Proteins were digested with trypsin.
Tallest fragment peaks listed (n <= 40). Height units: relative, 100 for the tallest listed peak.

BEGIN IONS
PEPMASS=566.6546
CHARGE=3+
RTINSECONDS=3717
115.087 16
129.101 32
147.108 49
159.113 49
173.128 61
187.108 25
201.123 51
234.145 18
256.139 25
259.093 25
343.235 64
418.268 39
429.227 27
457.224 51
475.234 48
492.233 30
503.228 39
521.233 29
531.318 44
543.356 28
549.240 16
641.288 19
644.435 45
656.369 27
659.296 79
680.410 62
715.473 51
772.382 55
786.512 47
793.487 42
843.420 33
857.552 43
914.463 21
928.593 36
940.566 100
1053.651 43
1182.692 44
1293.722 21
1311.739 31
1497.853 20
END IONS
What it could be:
* VTSVEEIFLHSLPVK | 0.60
* ISSVEEIFLHSLPVK | 0.30
Neutral mass: 1696.942 Da
Ion assignments, assuming the first: 129.101 (y1-H2O), 173.128 (a2), 201.123 (b2), 343.235 (y3), 543.356 (y5), 656.369 (y11 2+), 680.410 (y6), 793.487 (y7), 940.566 (y8), 1053.651 (y9), 1182.692 (y10), 1293.722 (y11-H2O), 1311.739 (y11), 1497.853 (y13)